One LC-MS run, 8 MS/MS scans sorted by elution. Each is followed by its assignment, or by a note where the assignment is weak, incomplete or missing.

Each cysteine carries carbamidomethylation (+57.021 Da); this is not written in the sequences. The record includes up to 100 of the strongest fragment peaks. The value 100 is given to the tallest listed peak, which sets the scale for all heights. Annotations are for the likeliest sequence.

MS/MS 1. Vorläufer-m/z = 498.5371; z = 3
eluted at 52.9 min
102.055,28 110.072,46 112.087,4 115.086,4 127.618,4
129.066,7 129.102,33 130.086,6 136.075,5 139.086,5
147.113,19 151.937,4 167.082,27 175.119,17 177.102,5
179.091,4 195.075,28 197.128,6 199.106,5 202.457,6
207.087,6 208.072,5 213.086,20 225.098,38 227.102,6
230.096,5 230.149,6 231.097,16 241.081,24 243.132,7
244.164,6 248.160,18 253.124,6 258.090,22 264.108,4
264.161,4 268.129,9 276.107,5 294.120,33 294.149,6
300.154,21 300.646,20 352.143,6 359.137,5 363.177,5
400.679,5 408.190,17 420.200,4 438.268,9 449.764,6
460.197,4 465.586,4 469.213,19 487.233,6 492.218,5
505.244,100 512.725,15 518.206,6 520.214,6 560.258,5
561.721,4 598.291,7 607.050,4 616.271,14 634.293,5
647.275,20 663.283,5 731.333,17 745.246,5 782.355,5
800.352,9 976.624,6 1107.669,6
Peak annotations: 102.055 [a1]; 110.072 [imm. H]; 129.102 [y1-H2O]; 130.086 [y1-NH3]; 147.113 [y1]; 199.106 [int(PE-CO)]; 207.087 [int(SH-H2O)]; 225.098 [int(SH)]; 227.102 [int(PE)]; 230.096 [int(PC-CO)]; 230.149 [y2-H2O]; 231.097 [a2]; 241.081 [b2-H2O]; 243.132 [int(EL)]; 248.160 [y2]; 253.124 [y4++]; 258.090 [int(PC)]; 359.137 [int(PCT)]; 400.679 [y7-H3PO4++]; 408.190 [y3]; 469.213 [y8-H3PO4++]; 487.233 [y4-H2O]; 505.244 [y4]; 512.725 [y9-H3PO4++]; 518.206 [y8++]; 561.721 [y9++]; 616.271 [y5-H2O]; 634.293 [y5]; 731.333 [y6]; 745.246 [b6-H2O]; 800.352 [y7-H3PO4]
Assignment: EELSHS[Phospho]PEPCTK
Confidence: very high, 99%
Formula: C58H93N16O26PS | Theoretical neutral mass: 1492.5905 Da | Share of listed intensity explained: 59% | Backbone bonds with an ion: 8 of 11 | Source protein: Lysine-specific demethylase 5C (KDM5C, P41229) | Organism: Homo sapiens | Observed mass: 1492.589 Da | Residues whose order the peaks leave open: E1-L3, H5-S6

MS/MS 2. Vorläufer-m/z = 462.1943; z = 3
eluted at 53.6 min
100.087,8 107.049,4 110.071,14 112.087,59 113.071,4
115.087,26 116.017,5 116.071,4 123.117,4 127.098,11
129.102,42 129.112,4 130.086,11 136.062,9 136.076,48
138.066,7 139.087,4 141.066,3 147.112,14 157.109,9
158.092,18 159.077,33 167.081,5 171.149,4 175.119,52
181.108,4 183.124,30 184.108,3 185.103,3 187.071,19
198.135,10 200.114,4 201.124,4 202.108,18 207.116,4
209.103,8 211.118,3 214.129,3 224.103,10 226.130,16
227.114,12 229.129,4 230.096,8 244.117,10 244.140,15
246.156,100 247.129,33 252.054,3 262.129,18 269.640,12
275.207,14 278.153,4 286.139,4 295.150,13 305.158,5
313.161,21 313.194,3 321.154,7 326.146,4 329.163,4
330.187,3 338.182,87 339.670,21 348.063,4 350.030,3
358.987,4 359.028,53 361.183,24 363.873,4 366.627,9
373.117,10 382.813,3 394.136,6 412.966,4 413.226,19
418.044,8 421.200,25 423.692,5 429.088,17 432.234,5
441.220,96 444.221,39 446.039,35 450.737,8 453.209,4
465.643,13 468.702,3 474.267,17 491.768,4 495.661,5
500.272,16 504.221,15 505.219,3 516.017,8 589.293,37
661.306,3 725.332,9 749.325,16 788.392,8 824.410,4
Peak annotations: 112.087 [imm. R-NH3]; 157.109 [y1-H2O]; 158.092 [y1-NH3]; 175.119 [y1]; 226.130 [b2-H2O]; 227.114 [b2-NH3]; 229.129 [y2-NH3]; 244.140 [b2]; 246.156 [y2]; 269.640 [b5-H3PO4++]; 295.150 [y5++]; 313.161 [b3-H3PO4]; 361.183 [y3]; 373.117 [int(PCD)]; 423.692 [y7++]; 441.220 [b4-H3PO4]; 474.267 [y4]; 589.293 [y5]; 749.325 [y6]
Assignment: SRS[Phospho]QPCDLDAR
Confidence: high, 95%
Formula: C50H86N19O23PS | Theoretical neutral mass: 1383.5602 Da | Share of listed intensity explained: 36% | Backbone bonds with an ion: 8 of 10 | Source protein: Protein FAM53C (FAM53C, Q9NYF3) | Organism: Homo sapiens | Observed mass: 1383.561 Da | Residues whose order the peaks leave open: S1-R2, S3-Q4

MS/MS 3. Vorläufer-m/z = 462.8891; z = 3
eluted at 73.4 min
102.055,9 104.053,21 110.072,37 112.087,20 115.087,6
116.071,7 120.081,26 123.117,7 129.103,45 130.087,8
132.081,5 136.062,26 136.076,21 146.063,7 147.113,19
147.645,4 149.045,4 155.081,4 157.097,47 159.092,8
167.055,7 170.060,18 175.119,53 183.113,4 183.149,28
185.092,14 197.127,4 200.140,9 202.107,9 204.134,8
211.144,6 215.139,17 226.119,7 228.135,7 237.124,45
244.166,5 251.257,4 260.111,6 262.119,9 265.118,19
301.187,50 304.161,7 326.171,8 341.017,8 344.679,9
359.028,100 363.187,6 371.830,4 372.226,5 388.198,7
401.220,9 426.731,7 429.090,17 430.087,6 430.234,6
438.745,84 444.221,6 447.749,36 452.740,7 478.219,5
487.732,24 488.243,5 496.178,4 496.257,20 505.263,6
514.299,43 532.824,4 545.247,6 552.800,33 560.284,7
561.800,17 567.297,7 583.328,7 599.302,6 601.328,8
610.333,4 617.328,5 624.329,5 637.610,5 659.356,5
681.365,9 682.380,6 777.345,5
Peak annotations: 102.055 [imm. E]; 110.072 [imm. H]; 112.087 [imm. R-NH3]; 157.097 [a2]; 175.119 [y1]; 185.092 [b2]; 304.161 [y2]; 326.171 [int(PLD)]; 344.679 [b6-H2O++]; 388.198 [b7-H3PO4++]; 430.234 [prec-H3PO4+++]; 438.745 [y7-H3PO4++]; 487.732 [y7++]; 496.257 [y8-H3PO4++]; 514.299 [y4]; 545.247 [y8++]; 552.800 [y9-H3PO4++]; 601.328 [y10-H3PO4++]
Assignment: SPLDHRS[Phospho]PLER
Confidence: very high, 99%
Formula: C55H92N19O21P | Theoretical neutral mass: 1385.6453 Da | Share of listed intensity explained: 35% | Backbone bonds with an ion: 6 of 10 | Source protein: Chromodomain-helicase-DNA-binding protein 2 (CHD2, O14647) | Organism: Homo sapiens | Observed mass: 1385.645 Da | Residues whose order the peaks leave open: S1-P2, H5-S7, P8-L9

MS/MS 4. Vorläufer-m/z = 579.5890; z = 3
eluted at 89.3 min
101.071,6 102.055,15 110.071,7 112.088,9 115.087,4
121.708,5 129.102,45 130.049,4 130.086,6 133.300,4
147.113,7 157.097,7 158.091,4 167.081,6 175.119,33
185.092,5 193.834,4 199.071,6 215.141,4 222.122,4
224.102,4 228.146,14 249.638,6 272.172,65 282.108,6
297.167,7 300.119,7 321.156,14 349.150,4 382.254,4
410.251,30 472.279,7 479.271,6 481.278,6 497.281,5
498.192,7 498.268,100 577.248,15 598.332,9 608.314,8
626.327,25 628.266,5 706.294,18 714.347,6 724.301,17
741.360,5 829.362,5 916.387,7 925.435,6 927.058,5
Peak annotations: 102.055 [imm. E]; 112.088 [imm. R-NH3]; 157.097 [int(PS-CO)]; 158.091 [y1-NH3]; 167.081 [int(PS-H2O)]; 175.119 [y1]; 185.092 [int(PS)]; 228.146 [b2]; 249.638 [y4++]; 272.172 [y2]; 282.108 [int(PSD-H2O)]; 297.167 [b3-H3PO4]; 300.119 [int(PSD)]; 410.251 [b4-H3PO4]; 497.281 [b5-H3PO4]; 498.268 [y4]; 577.248 [b5-H2O]; 626.327 [b6-H3PO4]; 706.294 [b6-H2O]; 714.347 [y6]; 724.301 [b6]; 829.362 [y7]; 916.387 [y8]; 925.435 [b9-H3PO4]
Assignment: RAS[Phospho]ISEPSDTDPEPR
Confidence: very high, 99%
Formula: C67H110N21O31P | Theoretical neutral mass: 1735.7414 Da | Share of listed intensity explained: 69% | Backbone bonds with an ion: 8 of 14 | Source protein: Serine/threonine-protein kinase 11-interacting protein (STK11IP, Q8N1F8) | Organism: Homo sapiens | Observed mass: 1735.745 Da | Residues whose order the peaks leave open: R1-A2, S3-E6, T10-D11, P12-E13

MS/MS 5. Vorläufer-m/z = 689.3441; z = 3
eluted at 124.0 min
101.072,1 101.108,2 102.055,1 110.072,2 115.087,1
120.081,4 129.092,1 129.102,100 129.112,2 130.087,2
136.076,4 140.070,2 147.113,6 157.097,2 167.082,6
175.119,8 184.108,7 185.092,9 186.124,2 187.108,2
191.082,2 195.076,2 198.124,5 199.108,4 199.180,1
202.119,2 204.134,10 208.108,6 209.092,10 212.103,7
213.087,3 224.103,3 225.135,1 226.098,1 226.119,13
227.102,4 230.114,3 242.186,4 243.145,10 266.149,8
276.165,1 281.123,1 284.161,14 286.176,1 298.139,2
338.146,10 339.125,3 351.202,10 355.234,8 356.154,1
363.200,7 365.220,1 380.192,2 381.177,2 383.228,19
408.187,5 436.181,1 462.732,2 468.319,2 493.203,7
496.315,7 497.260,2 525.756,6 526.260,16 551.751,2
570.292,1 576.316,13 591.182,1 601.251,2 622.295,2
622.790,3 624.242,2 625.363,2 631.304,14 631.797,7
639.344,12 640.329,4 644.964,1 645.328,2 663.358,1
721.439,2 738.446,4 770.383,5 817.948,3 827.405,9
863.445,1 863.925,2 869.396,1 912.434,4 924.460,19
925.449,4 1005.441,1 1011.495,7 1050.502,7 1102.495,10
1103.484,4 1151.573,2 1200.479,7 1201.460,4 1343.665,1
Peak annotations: 101.072 [imm. Q]; 101.108 [a1]; 102.055 [imm. E]; 120.081 [imm. F]; 129.102 [y1-H2O]; 130.087 [y1-NH3]; 147.113 [y1]; 186.124 [y2-H2O]; 187.108 [y2-NH3]; 204.134 [y2]; 225.135 [b2-H2O]; 226.119 [b2-NH3]; 243.145 [b2]; 351.202 [y3]; 551.751 [y10-H3PO4++]; 576.316 [y5]; 625.363 [b6]; 645.328 [y6-H3PO4]; 738.446 [b7]; 863.445 [y16-H3PO4++]; 863.925 [y15++]; 912.434 [y16++]; 1005.441 [y9-H3PO4]; 1102.495 [y10-H3PO4]; 1200.479 [y10]; 1343.665 [y12-H3PO4]
Assignment: KNPSVVIKPEACS[Phospho]PQFGK
Confidence: very high, 99%
Formula: C88H145N24O29PS | Theoretical neutral mass: 2065.0068 Da | Share of listed intensity explained: 38% | Backbone bonds with an ion: 9 of 17 | Source protein: ATR-interacting protein (ATRIP, Q8WXE1) | Organism: Homo sapiens | Observed mass: 2065.010 Da | Residues whose order the peaks leave open: K1-N2, S4-V6, P9-S13, P14-Q15

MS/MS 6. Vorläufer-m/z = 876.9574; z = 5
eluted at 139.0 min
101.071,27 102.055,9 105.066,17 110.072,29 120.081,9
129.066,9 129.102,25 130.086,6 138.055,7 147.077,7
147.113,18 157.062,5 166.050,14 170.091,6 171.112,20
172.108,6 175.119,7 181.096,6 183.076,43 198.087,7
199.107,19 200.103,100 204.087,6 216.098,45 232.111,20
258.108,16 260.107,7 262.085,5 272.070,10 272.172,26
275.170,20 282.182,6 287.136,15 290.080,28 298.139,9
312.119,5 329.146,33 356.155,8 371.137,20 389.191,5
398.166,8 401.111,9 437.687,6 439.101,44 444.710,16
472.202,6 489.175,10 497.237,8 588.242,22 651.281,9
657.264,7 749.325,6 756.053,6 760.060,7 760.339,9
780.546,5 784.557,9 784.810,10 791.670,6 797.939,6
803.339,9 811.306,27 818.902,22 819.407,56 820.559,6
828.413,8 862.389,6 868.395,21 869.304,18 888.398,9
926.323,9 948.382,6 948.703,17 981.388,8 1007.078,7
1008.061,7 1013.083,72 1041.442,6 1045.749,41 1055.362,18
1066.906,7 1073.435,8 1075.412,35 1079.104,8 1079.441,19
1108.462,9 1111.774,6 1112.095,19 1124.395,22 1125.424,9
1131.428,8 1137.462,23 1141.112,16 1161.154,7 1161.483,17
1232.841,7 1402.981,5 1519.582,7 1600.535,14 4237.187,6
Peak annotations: 101.071 [imm. Q]; 102.055 [imm. E]; 110.072 [imm. H]; 129.102 [y1-H2O]; 130.086 [y1-NH3]; 147.113 [y1]; 172.108 [a2]; 183.076 [b2-NH3]; 200.103 [b2]; 258.108 [int(EGA)]; 275.170 [y3]; 282.182 [int(PAL)]; 287.136 [int(SQA)]; 312.119 [b3-NH3]; 329.146 [b3]; 389.191 [int(PPHG)]; 489.175 [b4]; 588.242 [b5]; 651.281 [y6]; 657.264 [b6-H2O]; 803.339 [b7]; 811.306 [y7]; 869.304 [y15-H3PO4++]; 926.323 [y8]; 1045.749 [y27+++]; 1055.362 [y9]; 1075.412 [y19-H3PO4++]; 1079.441 [y28+++]; 1111.774 [y29+++]; 1124.395 [y19++]; 1519.582 [y26++]; 1600.535 [y14-H3PO4]
Assignment: AQECVSQASSPTPPHGYAHQPALMHSES[Phospho]MEEDCSCEGAK
Confidence: low, 60%
Lower-ranked matches: AQECVSQASSPTPPHGYAHQPALMHS[Phospho]ESMEEDCSCEGAK, very low, 30%
The fragments leave the site open.
Source protein: Serine/threonine-protein kinase SIK3 (SIK3, Q9Y2K2) | Organism: Homo sapiens | Observed mass: 4379.751 Da

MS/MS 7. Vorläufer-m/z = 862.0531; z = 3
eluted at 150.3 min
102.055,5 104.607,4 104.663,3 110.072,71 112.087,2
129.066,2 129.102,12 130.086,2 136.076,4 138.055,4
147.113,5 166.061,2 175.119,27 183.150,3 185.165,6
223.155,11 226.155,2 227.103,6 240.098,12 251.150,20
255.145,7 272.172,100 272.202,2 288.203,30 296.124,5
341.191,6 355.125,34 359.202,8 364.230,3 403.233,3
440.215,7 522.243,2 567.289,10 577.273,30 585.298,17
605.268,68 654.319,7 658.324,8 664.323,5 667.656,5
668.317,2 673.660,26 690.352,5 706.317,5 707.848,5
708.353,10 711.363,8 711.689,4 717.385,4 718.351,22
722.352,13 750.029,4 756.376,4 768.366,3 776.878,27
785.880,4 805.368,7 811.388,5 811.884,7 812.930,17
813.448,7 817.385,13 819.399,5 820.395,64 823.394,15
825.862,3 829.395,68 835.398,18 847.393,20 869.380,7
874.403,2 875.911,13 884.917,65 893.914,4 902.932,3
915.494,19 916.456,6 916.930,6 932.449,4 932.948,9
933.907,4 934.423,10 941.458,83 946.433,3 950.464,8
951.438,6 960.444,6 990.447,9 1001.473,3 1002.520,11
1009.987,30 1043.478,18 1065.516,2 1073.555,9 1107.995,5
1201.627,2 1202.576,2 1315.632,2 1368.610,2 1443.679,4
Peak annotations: 102.055 [imm. E]; 110.072 [imm. H]; 112.087 [imm. R-NH3]; 136.076 [imm. Y]; 175.119 [y1]; 223.155 [int(LH-CO)]; 227.103 [int(PE)]; 240.098 [b2]; 251.150 [int(LH)]; 255.145 [y2-NH3]; 272.172 [y2]; 341.191 [y3-H2O]; 355.125 [b3]; 359.202 [y3]; 522.243 [y9-H3PO4++]; 567.289 [y5-H2O]; 577.273 [a5]; 585.298 [y5]; 605.268 [b5]; 654.319 [y6-H3PO4]; 658.324 [b11++]; 664.323 [y11-H3PO4++]; 690.352 [a6]; 718.351 [b6]; 722.352 [b12++]; 776.878 [y13-H3PO4++]; 817.385 [y7-H3PO4]; 819.399 [a7]; 820.395 [y14-H3PO4++]; 825.862 [y13++]; 829.395 [prec-H3PO4+++]; 835.398 [b14++]; 847.393 [b7]; 869.380 [y14++]; 884.917 [y15-H3PO4++]; 916.930 [b15++]; 933.907 [y15++]; 934.423 [b8]; 941.458 [y16-H3PO4++]; 946.433 [y8-H3PO4]; 951.438 [b16-H3PO4++]; 990.447 [y16++]; 1009.987 [y17-H3PO4++]; 1043.478 [y9-H3PO4]; 1107.995 [b19-H3PO4++]; 1315.632 [b11]
Assignment: [Gln->pyro-Glu]-QQDLHLESPQRQPEYS[Phospho]PESPR
Confidence: very high, 98%
Formula: C107H163N32O41P | Theoretical neutral mass: 2583.1391 Da | Share of listed intensity explained: 74% | Backbone bonds with an ion: 14 of 20 | Source protein: Coiled-coil domain-containing protein 86 (CCDC86, Q9H6F5) | Organism: Homo sapiens | Observed mass: 2583.137 Da | Residues whose order the peaks leave open: Q1-Q2, L4-H5, P9-R11, P13-E14, P17-E18

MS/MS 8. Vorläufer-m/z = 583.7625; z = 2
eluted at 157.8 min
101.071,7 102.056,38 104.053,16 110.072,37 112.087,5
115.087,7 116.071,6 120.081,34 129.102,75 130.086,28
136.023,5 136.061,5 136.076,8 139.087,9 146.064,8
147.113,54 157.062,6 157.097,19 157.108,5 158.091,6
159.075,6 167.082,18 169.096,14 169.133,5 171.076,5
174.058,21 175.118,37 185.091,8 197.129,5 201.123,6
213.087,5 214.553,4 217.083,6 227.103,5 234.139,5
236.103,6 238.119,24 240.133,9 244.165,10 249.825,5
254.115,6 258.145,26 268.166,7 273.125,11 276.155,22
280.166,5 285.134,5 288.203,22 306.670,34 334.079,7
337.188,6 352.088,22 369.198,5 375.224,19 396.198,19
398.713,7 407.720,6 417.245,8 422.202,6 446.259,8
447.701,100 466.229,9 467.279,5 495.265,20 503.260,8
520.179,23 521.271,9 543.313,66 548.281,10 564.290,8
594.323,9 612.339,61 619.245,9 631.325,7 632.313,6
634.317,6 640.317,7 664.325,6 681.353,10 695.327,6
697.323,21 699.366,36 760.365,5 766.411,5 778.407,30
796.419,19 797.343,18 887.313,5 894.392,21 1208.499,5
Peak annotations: 102.056 [imm. E]; 104.053 [imm. M]; 129.102 [y1-H2O]; 130.086 [y1-NH3]; 146.064 [a1]; 147.113 [y1]; 157.097 [int(PS-CO)]; 167.082 [int(PS-H2O)]; 169.096 [int(PA)]; 169.133 [int(VP-CO)]; 174.058 [b1]; 185.091 [int(PS)]; 197.129 [int(VP)]; 258.145 [y2-H2O]; 268.166 [int(PAV)]; 273.125 [b2]; 276.155 [y2]; 306.670 [y6-H3PO4++]; 334.079 [int(PSS[Phospho]-H2O)]; 352.088 [int(PSS[Phospho])]; 375.224 [y3]; 398.713 [y8-H3PO4++]; 446.259 [y4]; 447.701 [y8++]; 520.179 [int(PSS[Phospho]PA)]; 543.313 [y5]; 612.339 [y6-H3PO4]; 619.245 [int(PSS[Phospho]PAV)]; 699.366 [y7-H3PO4]; 796.419 [y8-H3PO4]; 797.343 [y7]; 894.392 [y8]
Assignment: [Acetyl]-MVPSS[Phospho]PAVEK
Confidence: very high, 98%
Formula: C47H80N11O19PS | Theoretical neutral mass: 1165.5090 Da | Share of listed intensity explained: 60% | Backbone bonds with an ion: 8 of 9 | Source protein: Reduced folate transporter (SLC19A1, P41440) | Organism: Homo sapiens | Observed mass: 1165.510 Da | Residues whose order the peaks leave open: S4-S5

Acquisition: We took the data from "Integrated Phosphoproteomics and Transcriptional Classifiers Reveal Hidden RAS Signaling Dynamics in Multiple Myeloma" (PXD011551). Species of origin: Homo sapiens. Phosphoproteomics of human multiple myeloma cell lines to study RAS-related signaling. Here two lines, MM.1S and AMO-1, are profiled in three biological replicates each, label-free. Sample conditions: health: multiple myeloma; strain: AMO-1; extract: phosphopeptide enrichment (Fe3+-IMAC). For digestion, trypsin was used. Instrument = Q Exactive Plus; fragmentation = HCD.